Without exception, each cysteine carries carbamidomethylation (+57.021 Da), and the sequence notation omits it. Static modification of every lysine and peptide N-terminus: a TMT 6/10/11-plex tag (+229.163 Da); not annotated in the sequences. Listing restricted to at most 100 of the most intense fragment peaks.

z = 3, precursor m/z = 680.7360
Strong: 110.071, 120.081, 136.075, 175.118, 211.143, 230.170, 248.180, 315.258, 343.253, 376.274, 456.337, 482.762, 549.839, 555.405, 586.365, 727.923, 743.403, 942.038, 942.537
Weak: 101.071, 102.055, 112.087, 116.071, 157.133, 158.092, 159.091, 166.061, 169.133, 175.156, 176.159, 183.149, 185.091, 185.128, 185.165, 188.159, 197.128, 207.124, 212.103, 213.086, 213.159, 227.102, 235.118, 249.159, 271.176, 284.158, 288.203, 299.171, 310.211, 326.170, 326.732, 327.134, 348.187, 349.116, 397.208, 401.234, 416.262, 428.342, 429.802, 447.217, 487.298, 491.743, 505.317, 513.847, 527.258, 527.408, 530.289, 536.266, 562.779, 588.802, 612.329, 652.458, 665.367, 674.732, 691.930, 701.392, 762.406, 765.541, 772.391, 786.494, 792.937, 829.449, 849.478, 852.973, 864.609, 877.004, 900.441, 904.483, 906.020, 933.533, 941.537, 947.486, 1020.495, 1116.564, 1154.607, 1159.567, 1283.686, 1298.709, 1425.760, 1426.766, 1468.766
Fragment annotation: 175.118 y1 +R | 288.203 y2 +L | 416.262 y3 +Q | 487.298 y4 +A | 586.365 y5 +V | 701.392 y6 +D | 829.449 y7 +Q | 942.537 y8 +L | 588.802 y10^2+ +PD(na) | 743.403 y13^2+ +PLV | 792.937 y14^2+ +V | 849.478 y15^2+ +L | 343.253 b1 +L | 456.337 b2 +L | 555.405 b3 +V | 652.458 b4 +P | 765.541 b5 +L | 864.609 b6 +V | 158.092 y1-NH3 | 271.176 y2-NH3 | 1159.567 y10-NH3 | 1468.766 y13-NH3 | 315.258 a1 | 428.342 a2 | 527.408 a3 | 674.732 parent-H2O^3+ | 169.133 internal-VP-CO | 183.149 internal-PL-CO | 185.165 internal-LV-CO | 197.128 internal-VP | 211.143 internal-PL | 213.159 internal-LV | 299.171 internal-VAQ | 310.211 internal-LVP | 447.217 internal-LVPD(na) | 101.071 imm Q | 112.087 imm R-NH3 | 230.170 intact tag
Possible identities:
  LLVPLVPDLQDVAQLR with a sodium ion in place of a proton (+21.982 Da) (unlocalised) [0.90]
Species: Mus musculus
Measured neutral mass: 2039.186 Da

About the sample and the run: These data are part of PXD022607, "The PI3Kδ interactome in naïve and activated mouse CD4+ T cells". Taxonomy: Mus musculus. The sample: material: CD4+ T cell blasts; extract: streptavidin affinity purification; mixed: p110δ-AviTag vs control pull-down, unstimulated vs TCR-stimulated. Digest: trypsin. Recorded with HCD fragmentation (instrument: Q Exactive Plus).